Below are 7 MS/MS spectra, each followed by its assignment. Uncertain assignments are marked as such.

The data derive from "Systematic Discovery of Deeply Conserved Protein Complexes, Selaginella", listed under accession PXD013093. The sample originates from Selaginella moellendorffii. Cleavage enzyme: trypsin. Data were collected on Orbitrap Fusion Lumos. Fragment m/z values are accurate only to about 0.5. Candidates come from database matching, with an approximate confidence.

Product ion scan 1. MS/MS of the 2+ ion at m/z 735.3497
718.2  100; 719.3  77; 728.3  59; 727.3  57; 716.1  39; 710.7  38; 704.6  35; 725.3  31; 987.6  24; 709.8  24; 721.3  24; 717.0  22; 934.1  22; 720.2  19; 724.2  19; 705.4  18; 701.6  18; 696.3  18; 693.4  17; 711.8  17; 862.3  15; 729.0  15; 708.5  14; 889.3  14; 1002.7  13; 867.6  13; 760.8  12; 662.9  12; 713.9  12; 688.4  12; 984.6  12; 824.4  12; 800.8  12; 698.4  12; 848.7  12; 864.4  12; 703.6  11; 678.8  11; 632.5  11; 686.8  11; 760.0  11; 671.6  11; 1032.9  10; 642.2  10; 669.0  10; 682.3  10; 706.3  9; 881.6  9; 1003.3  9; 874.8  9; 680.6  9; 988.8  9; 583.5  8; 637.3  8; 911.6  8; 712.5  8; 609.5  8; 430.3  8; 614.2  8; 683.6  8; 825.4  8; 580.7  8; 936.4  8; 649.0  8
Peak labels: no assignments
Best hit: no reliable match

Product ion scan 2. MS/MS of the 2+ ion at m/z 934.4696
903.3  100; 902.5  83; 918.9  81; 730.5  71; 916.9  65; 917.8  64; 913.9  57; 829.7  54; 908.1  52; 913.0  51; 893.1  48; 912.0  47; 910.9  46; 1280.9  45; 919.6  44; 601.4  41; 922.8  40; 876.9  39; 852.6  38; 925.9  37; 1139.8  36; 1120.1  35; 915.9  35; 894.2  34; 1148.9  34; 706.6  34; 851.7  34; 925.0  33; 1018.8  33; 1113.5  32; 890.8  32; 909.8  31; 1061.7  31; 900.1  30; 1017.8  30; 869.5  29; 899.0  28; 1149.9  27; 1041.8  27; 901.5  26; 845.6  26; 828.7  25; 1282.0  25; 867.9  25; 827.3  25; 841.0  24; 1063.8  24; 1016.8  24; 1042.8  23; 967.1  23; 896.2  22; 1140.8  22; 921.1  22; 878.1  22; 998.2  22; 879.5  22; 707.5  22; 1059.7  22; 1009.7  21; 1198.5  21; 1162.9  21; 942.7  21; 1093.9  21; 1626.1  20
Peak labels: no assignments
Best hit: no reliable match

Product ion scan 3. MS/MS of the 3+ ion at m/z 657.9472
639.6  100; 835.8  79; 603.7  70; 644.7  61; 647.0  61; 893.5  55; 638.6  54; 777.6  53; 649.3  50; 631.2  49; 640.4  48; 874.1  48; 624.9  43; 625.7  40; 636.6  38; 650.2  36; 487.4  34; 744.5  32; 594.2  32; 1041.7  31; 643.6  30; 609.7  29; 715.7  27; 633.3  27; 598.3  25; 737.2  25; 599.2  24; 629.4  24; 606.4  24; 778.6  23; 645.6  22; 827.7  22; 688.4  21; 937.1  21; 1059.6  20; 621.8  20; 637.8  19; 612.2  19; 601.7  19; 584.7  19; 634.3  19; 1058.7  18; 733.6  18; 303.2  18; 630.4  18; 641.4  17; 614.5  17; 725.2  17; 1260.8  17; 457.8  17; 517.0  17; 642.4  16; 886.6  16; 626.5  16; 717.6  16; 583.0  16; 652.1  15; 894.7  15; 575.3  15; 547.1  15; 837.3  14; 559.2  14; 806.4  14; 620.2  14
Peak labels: no assignments
Best hit: unassigned

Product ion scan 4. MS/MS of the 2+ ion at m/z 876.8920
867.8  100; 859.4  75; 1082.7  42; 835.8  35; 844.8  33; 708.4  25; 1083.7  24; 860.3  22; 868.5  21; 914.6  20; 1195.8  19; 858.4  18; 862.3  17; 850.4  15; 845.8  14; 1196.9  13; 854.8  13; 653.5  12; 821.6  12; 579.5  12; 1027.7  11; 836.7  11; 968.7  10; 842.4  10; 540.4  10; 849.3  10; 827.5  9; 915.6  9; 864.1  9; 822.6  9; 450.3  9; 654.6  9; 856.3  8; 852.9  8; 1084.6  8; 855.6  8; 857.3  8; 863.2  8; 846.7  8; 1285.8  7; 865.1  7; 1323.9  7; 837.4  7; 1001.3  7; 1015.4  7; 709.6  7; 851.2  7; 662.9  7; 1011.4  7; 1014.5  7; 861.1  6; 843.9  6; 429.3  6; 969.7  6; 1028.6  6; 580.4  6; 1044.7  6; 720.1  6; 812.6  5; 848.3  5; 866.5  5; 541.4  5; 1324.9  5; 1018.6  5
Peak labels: no assignments
Best hit: none found

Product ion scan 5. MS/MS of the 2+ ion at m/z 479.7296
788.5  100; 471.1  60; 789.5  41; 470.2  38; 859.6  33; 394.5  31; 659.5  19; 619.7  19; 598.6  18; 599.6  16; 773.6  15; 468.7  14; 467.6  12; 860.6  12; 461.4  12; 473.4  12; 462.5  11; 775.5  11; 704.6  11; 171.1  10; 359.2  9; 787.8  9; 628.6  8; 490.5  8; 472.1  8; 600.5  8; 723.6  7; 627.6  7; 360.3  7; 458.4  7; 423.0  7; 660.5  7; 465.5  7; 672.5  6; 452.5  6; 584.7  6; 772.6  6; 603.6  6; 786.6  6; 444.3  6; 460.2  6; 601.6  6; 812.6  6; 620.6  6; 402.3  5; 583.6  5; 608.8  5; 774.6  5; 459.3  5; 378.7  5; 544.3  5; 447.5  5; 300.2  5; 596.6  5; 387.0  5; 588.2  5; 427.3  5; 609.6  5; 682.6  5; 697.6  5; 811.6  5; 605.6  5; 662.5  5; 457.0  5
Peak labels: 544.3 y4+, 659.5 y5+ +D, 788.5 y6+ +E, 859.6 y7+ +A, 171.1 b2+ +VA, 300.2 b3+ +E, 812.6 b7+, 471.1 prec-H2O++, 660.5 y5+ isotope, 789.5 y6+ isotope, 860.6 y7+ isotope
Best hit: VAEDSFYK (80%)

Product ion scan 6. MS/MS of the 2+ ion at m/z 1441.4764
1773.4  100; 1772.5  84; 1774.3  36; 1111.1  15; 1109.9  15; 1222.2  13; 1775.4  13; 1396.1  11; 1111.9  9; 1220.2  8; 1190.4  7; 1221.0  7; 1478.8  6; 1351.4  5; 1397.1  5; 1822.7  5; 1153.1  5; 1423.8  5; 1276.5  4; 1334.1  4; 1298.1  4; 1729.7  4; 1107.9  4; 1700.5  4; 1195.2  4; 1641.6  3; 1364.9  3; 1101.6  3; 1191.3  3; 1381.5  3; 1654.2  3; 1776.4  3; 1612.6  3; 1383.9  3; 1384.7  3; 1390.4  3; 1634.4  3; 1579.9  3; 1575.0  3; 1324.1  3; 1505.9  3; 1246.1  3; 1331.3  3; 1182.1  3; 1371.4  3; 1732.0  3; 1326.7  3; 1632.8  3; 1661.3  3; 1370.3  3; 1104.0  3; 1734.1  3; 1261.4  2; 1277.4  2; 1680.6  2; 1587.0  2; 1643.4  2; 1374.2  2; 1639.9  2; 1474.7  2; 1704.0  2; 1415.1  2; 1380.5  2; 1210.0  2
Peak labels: no assignments
Best hit: none found

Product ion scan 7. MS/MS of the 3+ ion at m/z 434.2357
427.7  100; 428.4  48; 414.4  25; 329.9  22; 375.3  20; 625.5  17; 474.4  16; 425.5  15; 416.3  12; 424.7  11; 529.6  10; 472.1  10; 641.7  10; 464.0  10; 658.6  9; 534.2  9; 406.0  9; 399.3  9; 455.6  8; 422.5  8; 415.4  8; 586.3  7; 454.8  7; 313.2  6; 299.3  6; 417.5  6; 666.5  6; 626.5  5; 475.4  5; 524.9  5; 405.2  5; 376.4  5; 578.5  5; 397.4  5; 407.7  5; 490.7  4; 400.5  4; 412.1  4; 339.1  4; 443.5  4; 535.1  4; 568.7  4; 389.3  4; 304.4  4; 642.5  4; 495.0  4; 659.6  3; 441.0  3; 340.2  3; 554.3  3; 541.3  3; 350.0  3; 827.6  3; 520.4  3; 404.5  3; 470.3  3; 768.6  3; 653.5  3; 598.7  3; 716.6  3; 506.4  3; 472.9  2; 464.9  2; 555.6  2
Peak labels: no assignments
Best hit: unknown